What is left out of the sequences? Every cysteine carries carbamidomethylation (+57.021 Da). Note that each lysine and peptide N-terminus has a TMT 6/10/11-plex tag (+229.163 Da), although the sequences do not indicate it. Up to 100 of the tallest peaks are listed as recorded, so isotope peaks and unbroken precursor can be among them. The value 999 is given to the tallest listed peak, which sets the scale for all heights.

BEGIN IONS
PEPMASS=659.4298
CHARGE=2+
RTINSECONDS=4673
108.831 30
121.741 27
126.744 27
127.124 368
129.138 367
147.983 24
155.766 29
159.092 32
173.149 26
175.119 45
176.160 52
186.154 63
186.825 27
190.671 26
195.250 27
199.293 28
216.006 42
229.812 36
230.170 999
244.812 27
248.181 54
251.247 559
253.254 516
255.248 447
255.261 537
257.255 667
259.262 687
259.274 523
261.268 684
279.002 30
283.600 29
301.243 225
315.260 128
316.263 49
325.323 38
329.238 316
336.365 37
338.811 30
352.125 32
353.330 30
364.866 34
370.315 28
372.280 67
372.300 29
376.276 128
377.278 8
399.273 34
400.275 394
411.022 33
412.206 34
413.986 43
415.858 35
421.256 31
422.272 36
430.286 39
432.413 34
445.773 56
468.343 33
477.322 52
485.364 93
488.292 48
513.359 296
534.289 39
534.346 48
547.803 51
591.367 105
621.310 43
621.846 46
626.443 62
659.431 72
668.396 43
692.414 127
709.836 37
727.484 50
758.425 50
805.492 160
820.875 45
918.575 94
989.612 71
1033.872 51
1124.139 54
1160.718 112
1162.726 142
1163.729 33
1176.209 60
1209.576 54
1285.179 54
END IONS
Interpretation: VAIITGGTK - 99%
Calculated monoisotopic mass: 1316.8433 Da
Precursor error: +1.3 ppm
Intensity explained: 37%
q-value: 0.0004
Taxon: Mytilus galloprovincialis
Residues whose order the peaks leave open: none
Peaks accounted for: y1 (376.276); y2 (477.322); y3 (534.346); y4 (591.367); y5 (692.414); y6 (805.492); y7 (918.575); y8 (989.612); b1 (329.238); b2 (400.275); b3 (513.359); b4 (626.443); b5 (727.484); a1 (301.243); a2 (372.280); a3 (485.364); p(2+) (659.431); cleaved tag (230.170); tag reporter (127.124); tag reporter (129.138); y1 M+1 (377.278)

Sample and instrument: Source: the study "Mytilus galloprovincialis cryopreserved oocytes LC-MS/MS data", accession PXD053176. The sample analysed here came from Mytilus galloprovincialis. Digest: trypsin. Acquired on LTQ Orbitrap Elite.